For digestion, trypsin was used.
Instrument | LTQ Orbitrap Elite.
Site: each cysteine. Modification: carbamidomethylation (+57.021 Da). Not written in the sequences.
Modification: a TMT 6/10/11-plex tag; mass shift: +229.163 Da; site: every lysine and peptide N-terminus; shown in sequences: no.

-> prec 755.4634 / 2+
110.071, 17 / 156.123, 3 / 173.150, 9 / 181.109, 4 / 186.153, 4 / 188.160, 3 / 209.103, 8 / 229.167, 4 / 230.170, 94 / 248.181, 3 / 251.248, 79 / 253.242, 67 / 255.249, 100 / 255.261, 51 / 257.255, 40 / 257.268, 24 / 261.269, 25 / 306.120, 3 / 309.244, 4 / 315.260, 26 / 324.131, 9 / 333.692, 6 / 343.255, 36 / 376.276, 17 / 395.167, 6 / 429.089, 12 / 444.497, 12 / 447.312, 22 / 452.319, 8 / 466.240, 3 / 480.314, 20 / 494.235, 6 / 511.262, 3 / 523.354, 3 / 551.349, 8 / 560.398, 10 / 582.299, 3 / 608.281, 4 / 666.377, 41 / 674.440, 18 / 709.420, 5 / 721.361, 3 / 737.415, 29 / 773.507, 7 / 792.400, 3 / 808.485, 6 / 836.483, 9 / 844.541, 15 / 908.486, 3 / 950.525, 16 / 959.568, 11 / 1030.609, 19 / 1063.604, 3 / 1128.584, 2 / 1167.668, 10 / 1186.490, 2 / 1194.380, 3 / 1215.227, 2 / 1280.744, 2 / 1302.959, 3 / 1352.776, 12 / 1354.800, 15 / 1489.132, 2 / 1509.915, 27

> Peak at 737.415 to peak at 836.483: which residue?
Taking the difference yields 99.068, in agreement with valine (V), residue mass 99.068.

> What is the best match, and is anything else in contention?
LHADAVNLAK (0.99)

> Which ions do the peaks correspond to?
y1+: 376.276
y2+: 447.312
y3+: 560.398
y4+: 674.440
y5+: 773.507
y6+: 844.541
y7+: 959.568
y8+: 1030.609
y9+: 1167.668
b1+: 343.255
b2+: 480.314
b3+: 551.349
b4+: 666.377
b5+: 737.415
b6+: 836.483
b7+: 950.525
b8+: 1063.604
a1+: 315.260
a2+: 452.319
a3+: 523.354
a5+: 709.420
a6+: 808.485
precursor+: 1509.915
internal HAD: 324.131
internal HADA: 395.167
imm H: 110.071
tag ion: 230.170

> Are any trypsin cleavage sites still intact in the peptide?
Count: 0.

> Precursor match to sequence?
The expected m/z is 755.4613, making the error +2.8 ppm.